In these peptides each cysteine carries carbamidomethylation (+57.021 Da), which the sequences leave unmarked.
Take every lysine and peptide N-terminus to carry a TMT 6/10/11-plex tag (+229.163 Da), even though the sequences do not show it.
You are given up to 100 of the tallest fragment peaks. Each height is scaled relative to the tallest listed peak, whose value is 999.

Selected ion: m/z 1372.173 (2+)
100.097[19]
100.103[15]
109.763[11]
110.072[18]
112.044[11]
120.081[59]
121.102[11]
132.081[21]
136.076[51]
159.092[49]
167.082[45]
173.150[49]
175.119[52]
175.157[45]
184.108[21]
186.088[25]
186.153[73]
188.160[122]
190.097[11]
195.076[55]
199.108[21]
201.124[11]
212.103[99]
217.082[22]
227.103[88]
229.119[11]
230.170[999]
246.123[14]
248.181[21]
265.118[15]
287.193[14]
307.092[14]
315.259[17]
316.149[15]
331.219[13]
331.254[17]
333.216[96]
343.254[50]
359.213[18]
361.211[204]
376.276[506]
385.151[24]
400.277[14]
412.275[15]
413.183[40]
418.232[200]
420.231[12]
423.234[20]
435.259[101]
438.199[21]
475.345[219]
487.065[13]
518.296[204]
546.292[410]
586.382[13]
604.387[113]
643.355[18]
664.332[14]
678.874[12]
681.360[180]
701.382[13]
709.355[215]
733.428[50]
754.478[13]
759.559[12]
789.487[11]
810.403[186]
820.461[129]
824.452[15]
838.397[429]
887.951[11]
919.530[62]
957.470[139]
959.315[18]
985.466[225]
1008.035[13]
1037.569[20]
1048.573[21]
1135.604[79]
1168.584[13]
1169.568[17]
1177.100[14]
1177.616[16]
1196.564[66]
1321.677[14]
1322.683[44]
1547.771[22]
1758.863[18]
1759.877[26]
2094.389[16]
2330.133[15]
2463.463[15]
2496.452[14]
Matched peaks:
ion	m/z
y1 +K	376.28
y2 +V	475.35
y3 +E	604.39
y4 +E	733.43
y5 +S	820.46
y6 +V	919.53
y7 +E	1048.57
y8 +S	1135.60
y9 +W	1321.68
y11 +PE	1547.77
y13 +PN	1758.86
b1 +M	361.21
b2 +G	418.23
b3 +Q	546.29
b4 +Y	709.36
b5 +E	838.40
b6 +F	985.47
b8 +PN	1196.56
y3-H2O	586.38
a1	333.22
a3	518.30
a4	681.36
a5	810.40
a6	957.47
int(PN-CO)	184.11
int(GQ)	186.09
int(PE-CO)	199.11
int(EV-CO)	201.12
int(PN)	212.10
int(SE)	217.08
int(PE)	227.10
int(EV)	229.12
int(SEV)	316.15
int(PEW)	413.18
int(PNPE)	438.20
imm F	120.08
imm Y	136.08
imm W	159.09
intact tag	230.17
y13+i	1759.88
Rank 1: MGQYEFPNPEWSEVSEEVK [99%]
Formula: C118[13C]8H185N25[15N]2O39S | Theoretical neutral mass: 2742.3253 Da | Matched intensity: 81% | Bonds covered: 16 of 18 | Precursor neutral mass: 2742.331 Da | Order not shown by the fragments: P7-N8, P9-E10

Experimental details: Biological source: Mus musculus. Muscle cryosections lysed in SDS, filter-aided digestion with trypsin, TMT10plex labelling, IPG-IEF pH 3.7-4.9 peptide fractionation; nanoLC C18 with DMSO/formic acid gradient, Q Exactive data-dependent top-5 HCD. Conditions of this sample: strain: C57BL/6 background; material: tibialis anterior muscle; health: mixed: healthy and Duchenne muscular dystrophy models; time: 80 weeks of age; multiplexed genotypes: wild type, mdx, mdx52 (3 mice each); fraction: IEF fraction 22. Proteins were digested with trypsin. How were the spectra acquired? On Q Exactive, using HCD.